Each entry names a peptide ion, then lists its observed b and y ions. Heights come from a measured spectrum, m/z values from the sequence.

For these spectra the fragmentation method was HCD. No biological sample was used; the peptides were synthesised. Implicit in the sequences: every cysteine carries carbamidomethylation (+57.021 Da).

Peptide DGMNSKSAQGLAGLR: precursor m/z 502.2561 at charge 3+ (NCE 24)
173.0557	6	b2
175.1190	3	y1
208.6344	2	y4^2
265.1765	5	y5^2
288.2030	3	y2
293.6872	3	y6^2
304.0962	9	b3
345.2245	30	y3
357.7165	5	y7^2
396.1713	3	b8^2
416.2616	74	y4
418.1391	5	b4
460.2005	3	b9^2
488.7113	6	b10^2
500.7986	10	y10^2
505.1711	1	b5
529.3456	13	y5
544.3146	27	y11^2
545.2533	1	b11^2
586.3671	64	y6
601.3360	100	y12^2
666.8563	19	y13^2
695.3670	2	y14^2
714.4257	9	y7
720.2981	3	b7
785.4628	5	y8
791.3352	10	b8
872.4948	10	y9
919.3938	3	b9
976.4153	15	b10

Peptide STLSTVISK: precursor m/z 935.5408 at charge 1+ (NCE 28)
147.1128	7	y1
189.0870	5	b2
234.1448	35	y2
302.1711	19	b3
347.2289	100	y3
389.2031	26	b4
446.2973	56	y4
490.2508	27	b5
547.3450	41	y5
589.3192	99	b6
634.3770	53	y6
702.4033	35	b7
747.4611	24	y7
789.4352	15	b8

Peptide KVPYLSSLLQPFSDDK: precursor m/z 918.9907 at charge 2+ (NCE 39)
147.1128	9	y1
228.1707	5	b2
262.1397	21	y2
377.1667	10	y3
464.1987	28	y4
611.2672	10	y5
708.3199	100	y6
836.3785	3	y7
949.4625	8	y8
1062.5466	5	y9
1149.5786	5	y10
1236.6107	10	y11
1349.6947	5	y12
1512.7581	2	y13
1609.8108	2	y14

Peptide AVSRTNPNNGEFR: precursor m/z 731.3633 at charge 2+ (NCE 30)
171.1128	7	b2
175.1190	36	y1
322.1874	100	y2
629.3365	29	b6
833.3900	31	y7
840.4323	7	b8
947.4330	9	y8
1048.4806	12	y9
1140.5392	90	b11
1287.6077	21	b12

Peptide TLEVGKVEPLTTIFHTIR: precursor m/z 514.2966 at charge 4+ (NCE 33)
175.1190	54	y1
215.1390	85	b2
263.6584	7	y4^2
288.2030	51	y2
337.1927	22	y5^2
344.1816	6	b3
389.2507	35	y3
444.2585	16	y7^2
477.2687	6	b9^2
494.7823	27	y8^2
526.3096	53	y4
537.9788	6	y14^3
571.0016	5	y15^3
599.8508	46	y10^2
664.3721	17	y11^2
673.3780	100	y5
713.9062	7	y12^2
786.4621	39	y6
806.4645	17	y14^2
887.5098	38	y7
988.5574	45	y8
1101.6415	6	y9
1198.6942	6	y10

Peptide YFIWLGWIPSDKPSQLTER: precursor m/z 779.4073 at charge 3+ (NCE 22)
175.1190	1	y1
311.1390	45	b2
415.7220	1	y7^2
424.2231	21	b3
479.7694	1	y8^2
580.7990	1	y10^2
610.3024	15	b4
629.3253	31	y11^2
685.8674	14	y12^2
723.3865	20	b5
778.9070	14	y13^2
780.4079	60	b6
807.4177	100	y14^2
830.4366	3	y7
863.9598	45	y15^2
956.9995	66	y16^2
966.4872	4	b7
966.5063	4	b16^2
1013.5414	41	y17^2
1079.5713	5	b8
1081.5515	1	b18^2
1087.0757	3	y18^2
1257.6433	4	y11

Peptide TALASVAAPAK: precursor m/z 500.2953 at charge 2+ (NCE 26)
147.1128	4	y1
173.0921	77	b2
218.1499	2	y2
278.6763	1	y6^2
286.1761	46	b3
315.2027	44	y3
322.1923	1	y7^2
357.2133	13	b4
357.7109	1	y8^2
386.2398	19	y4
414.2529	8	y9^2
444.2453	2	b5
449.7715	1	y10^2
457.2769	33	y5
543.3137	1	b6
556.3453	21	y6
614.3508	1	b7
643.3774	95	y7
685.3879	1	b8
714.4145	100	y8
827.4985	68	y9
898.5356	4	y10

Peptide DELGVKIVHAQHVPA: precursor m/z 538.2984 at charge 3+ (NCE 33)
187.1077	100	y2
245.0768	16	b2
286.1761	3	y3
358.1609	2	b3
415.1823	5	b4
486.2747	3	y9^2
496.2822	2	b9^2
514.2507	3	b5
595.8300	7	b11^2
628.3671	2	y12^2
642.3457	5	b6
664.3595	23	b12^2
713.8937	7	b13^2
755.4298	2	b7
854.4982	2	b8
1062.5942	2	b10
1190.6528	6	b11